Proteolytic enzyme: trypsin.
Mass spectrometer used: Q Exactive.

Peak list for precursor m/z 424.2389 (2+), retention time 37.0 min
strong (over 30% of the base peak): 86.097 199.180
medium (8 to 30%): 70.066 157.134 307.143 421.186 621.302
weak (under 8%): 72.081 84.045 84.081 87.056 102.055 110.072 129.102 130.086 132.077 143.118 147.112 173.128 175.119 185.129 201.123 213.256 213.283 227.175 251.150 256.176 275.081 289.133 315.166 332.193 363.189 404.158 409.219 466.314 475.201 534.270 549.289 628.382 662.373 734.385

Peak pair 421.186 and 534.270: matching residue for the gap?
Taking the difference yields 113.084, in agreement with leucine or isoleucine (L/I), residue mass 113.084.

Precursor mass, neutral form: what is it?
846.463 Da, i.e. (m/z − 1.00728) × 2.

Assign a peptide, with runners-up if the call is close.
LLSINC(cam)K
Probability correct: 99%

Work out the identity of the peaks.
- L/I immonium, 86.10
- a2, 199.18
- y5, 621.30
- y2, 307.14
- y3, 421.19
- y1-18, 129.10
- b2, 227.18
- y3-17, 404.16
- int LS, 201.12
- int LS-28, 173.13
- K-17 immonium, 84.08
- int NC(cam), 275.08
- y1, 147.11
- y4, 534.27
- int SIN, 315.17
- y6, 734.39
- N immonium, 87.06
- y1-17, 130.09
- y2-18, 289.13

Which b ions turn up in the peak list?
b2.

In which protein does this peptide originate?
Secreted protein (DPMN_123999, A0A9D4GVC5), residues 52 to 58; number of other genes with the same peptide: 1.

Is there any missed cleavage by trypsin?
Count: 0.

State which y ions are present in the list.
y1, y2, y3, y4, y5 and y6.